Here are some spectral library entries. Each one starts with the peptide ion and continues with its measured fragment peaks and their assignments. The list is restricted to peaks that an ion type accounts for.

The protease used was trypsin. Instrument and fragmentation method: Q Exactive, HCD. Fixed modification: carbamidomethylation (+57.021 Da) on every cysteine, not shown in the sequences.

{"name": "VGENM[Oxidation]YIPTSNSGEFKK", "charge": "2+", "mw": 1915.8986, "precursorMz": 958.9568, "ions": [[244.093, 19, "EN internal"], [262.085, 94, "NM[Oxidation] internal"], [275.208, 30, "y2"], [276.170, 36, "FK internal"], [286.140, 21, "b3"], [301.114, 35, "GEN internal"], [311.106, 21, "M[Oxidation]Y internal"], [373.117, 30, "ENM[Oxidation]-H2O internal"], [383.155, 22, "b4-NH3"], [391.128, 18, "ENM[Oxidation] internal"], [400.182, 42, "b4"], [422.276, 45, "y3"], [424.190, 28, "M[Oxidation]YI internal"], [425.149, 72, "NM[Oxidation]Y internal"], [448.150, 37, "GENM[Oxidation] internal"], [483.220, 39, "b5-CH4SO"], [530.191, 67, "b5-NH3"], [538.232, 28, "NM[Oxidation]YI internal"], [547.217, 53, "b5"], [608.340, 27, "y5"], [646.283, 59, "b6-CH4SO"], [682.286, 33, "a6"], [693.254, 44, "b6-NH3"], [695.372, 39, "y6"], [710.281, 55, "b6"], [759.367, 55, "y13++"], [795.371, 41, "a7"], [806.342, 31, "b7-NH3"], [809.415, 29, "y7"], [823.365, 43, "b7"], [896.447, 43, "y8"], [926.956, 23, "precursor-CH4SO++"], [927.459, 28, "precursor-CH4SO++ M+1"], [997.495, 32, "y9"], [1076.537, 70, "y10-H2O"], [1094.547, 999, "y10"], [1207.632, 137, "y11"], [1370.696, 87, "y12"]]}
P(correct): 99%

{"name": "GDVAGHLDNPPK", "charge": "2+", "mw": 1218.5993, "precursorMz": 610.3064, "ions": [[86.097, 37, "imm L/I"], [110.072, 475, "imm H"], [129.102, 240, "y1-H2O"], [130.086, 85, "y1-NH3"], [143.118, 45, "VA-CO internal"], [145.061, 63, "a2"], [147.113, 199, "y1"], [167.092, 94, "GH-CO internal"], [171.113, 55, "VA internal"], [173.056, 164, "b2"], [184.108, 40, "NP-CO internal"], [195.087, 175, "GH internal"], [195.113, 46, "PP internal"], [212.103, 44, "NP internal"], [226.155, 160, "y2-H2O"], [244.129, 139, "a3"], [244.165, 715, "y2"], [251.150, 42, "HL internal"], [266.124, 117, "AGH internal"], [272.124, 602, "b3"], [308.172, 56, "GHL internal"], [323.208, 108, "y3-H2O"], [341.218, 999, "y3"], [343.161, 103, "b4"], [366.177, 65, "HLD internal"], [379.207, 37, "AGHL internal"], [410.719, 342, "y7++"], [423.199, 76, "GHLD internal"], [438.233, 94, "y4-NH3"], [439.230, 245, "y8++"], [455.261, 356, "y4"], [474.748, 334, "y9++"], [480.219, 124, "b10-NH3++"], [509.247, 177, "a6"], [524.283, 210, "y10++"], [537.241, 323, "b6"], [553.264, 47, "y5-NH3"], [570.288, 172, "y5"], [601.303, 54, "precursor-H2O++"], [622.331, 54, "a7"], [650.324, 106, "b7"], [683.371, 293, "y6"], [765.352, 180, "b8"], [820.430, 166, "y7"], [851.398, 66, "a9"], [861.381, 37, "b9-H2O"], [862.370, 38, "b9-NH3"], [877.452, 388, "y8"], [879.394, 508, "b9"], [948.490, 244, "y9"], [976.445, 64, "b10"]]}
P(correct): 99%

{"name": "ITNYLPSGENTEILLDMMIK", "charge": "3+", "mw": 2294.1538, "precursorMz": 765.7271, "ions": [[187.144, 330, "a2"], [197.128, 247, "b2-H2O"], [215.139, 612, "b2"], [260.196, 471, "y2"], [311.171, 427, "b3-H2O"], [329.181, 487, "b3"], [342.202, 322, "LLD internal"], [360.158, 306, "LDM internal"], [371.155, 461, "PSGE internal"], [378.114, 227, "DMM internal"], [379.161, 704, "TNY internal"], [391.200, 288, "NYL internal"], [391.236, 302, "y3"], [464.250, 675, "a4"], [475.215, 179, "b4-NH3"], [485.198, 382, "PSGEN internal"], [491.199, 230, "LDMM internal"], [492.247, 930, "b4"], [522.278, 410, "y4"], [586.245, 258, "PSGENT internal"], [605.328, 391, "b5"], [637.304, 565, "y5"], [750.389, 902, "y6"], [837.417, 181, "y15-NH3++"], [845.919, 184, "y15++"], [863.472, 999, "y7"], [976.551, 831, "y8"], [1105.587, 516, "y9"]]}
P(correct): 99%